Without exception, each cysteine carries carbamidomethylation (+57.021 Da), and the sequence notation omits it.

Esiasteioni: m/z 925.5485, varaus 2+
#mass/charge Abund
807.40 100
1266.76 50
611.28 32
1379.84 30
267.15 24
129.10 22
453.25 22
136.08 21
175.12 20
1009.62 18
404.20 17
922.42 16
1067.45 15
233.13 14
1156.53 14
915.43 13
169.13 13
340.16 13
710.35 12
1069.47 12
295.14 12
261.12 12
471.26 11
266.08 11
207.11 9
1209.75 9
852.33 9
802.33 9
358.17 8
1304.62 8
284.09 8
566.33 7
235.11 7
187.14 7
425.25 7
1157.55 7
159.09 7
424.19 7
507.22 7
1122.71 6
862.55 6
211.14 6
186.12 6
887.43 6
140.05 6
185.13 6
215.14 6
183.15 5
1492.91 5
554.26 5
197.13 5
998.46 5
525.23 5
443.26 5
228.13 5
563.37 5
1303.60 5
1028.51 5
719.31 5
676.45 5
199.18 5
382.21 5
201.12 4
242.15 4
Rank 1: AAGGTIIGSIFSVIFLKR [0.99]
PTMs: none
Chemical formula: C87H144N22O22
Calculated monoisotopic mass: 1849.0826 Da
Cleavages seen: 9 of 17
From protein: MICOS complex subunit MIC10 (NEMVEDRAFT_v1g211075, A7SEL8)
Position in protein: 26-43
Species: Nematostella vectensis
Precursor neutral mass: 1849.082 Da
Stretches of unproven order: A1-T5, G8-S9, S12-V13, F15-K17
Matched peaks: 175.12 y1, 340.16 b5-H2O, 358.17 b5, 443.26 a6, 453.25 b6-H2O, 471.26 b6, 563.37 y4, 566.33 b7-H2O, 676.45 y5, 862.55 y7, 1009.62 y8, 1122.71 y9, 1266.76 y11, 1379.84 y12, 1492.91 y13

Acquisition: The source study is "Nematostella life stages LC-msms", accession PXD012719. The material is from Nematostella vectensis. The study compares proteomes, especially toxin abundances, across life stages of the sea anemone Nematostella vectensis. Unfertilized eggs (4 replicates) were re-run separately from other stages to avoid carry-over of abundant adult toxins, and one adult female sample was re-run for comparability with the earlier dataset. Digestion was done with trypsin. Instrument and fragmentation method: Q Exactive, HCD.